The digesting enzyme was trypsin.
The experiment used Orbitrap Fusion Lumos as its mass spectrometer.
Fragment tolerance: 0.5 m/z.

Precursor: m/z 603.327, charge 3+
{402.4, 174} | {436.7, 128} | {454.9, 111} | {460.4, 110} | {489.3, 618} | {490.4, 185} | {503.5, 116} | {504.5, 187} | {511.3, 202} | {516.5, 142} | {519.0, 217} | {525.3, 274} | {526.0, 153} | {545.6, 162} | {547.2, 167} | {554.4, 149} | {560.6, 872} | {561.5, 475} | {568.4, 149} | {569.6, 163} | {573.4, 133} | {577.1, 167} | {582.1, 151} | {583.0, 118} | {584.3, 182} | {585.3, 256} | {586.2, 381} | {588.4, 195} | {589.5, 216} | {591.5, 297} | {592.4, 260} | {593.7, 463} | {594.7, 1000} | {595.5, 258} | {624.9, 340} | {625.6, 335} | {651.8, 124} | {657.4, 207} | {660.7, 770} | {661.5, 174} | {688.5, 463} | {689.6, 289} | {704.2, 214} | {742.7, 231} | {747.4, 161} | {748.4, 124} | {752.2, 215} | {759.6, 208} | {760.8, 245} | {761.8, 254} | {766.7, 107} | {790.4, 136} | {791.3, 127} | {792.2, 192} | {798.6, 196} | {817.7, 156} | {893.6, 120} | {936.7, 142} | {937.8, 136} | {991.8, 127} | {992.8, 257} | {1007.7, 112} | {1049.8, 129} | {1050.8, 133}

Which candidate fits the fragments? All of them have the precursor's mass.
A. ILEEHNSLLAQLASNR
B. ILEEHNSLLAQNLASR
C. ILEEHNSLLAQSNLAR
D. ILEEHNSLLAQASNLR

D fits best.

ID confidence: confident, 99%
What each peak is:
- 560.6: y5
- 660.7: b12++
- 489.3: y4
- 593.7: y11++
- 688.5: y6
- 624.9: b11++
- 704.2: b13++
- 759.6: y7
- 490.4: y4 iso1
- 402.4: y3
- 817.7: b15++
- 936.7: b8
- 1049.8: b9